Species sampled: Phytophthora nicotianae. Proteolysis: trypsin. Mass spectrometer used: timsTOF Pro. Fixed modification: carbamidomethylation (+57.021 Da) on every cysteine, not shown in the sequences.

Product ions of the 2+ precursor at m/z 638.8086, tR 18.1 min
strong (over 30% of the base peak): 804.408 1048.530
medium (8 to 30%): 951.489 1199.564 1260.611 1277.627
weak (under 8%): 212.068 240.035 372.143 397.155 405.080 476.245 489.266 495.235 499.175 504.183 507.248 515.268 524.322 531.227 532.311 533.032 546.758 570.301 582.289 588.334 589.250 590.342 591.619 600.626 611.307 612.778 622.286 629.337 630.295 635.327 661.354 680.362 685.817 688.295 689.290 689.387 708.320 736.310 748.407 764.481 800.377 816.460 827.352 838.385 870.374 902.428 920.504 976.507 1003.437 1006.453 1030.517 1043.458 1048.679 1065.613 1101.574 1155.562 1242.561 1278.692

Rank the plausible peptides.
NNPFN[Deamidated]TVENVK
Estimated confidence: 99%

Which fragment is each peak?
212.07 = b(2)-NH3+, 476.25 = y(8)++, 489.27 = y(4)+, 588.33 = y(5)+, 630.30 = prec-NH3++, 689.29 = b(6)+, 689.39 = y(6)+, 804.41 = y(7)+, 951.49 = y(8)+, 1030.52 = y(9)-H2O+, 1048.53 = y(9)+

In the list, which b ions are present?
b6.

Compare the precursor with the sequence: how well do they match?
Error -5.4 ppm vs. calculated m/z 638.8120.

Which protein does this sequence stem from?
Uncharacterized protein (AM587_10004091, A0A0W8DUP0), residues 278 to 288; it is shared, with other genes numbering 4.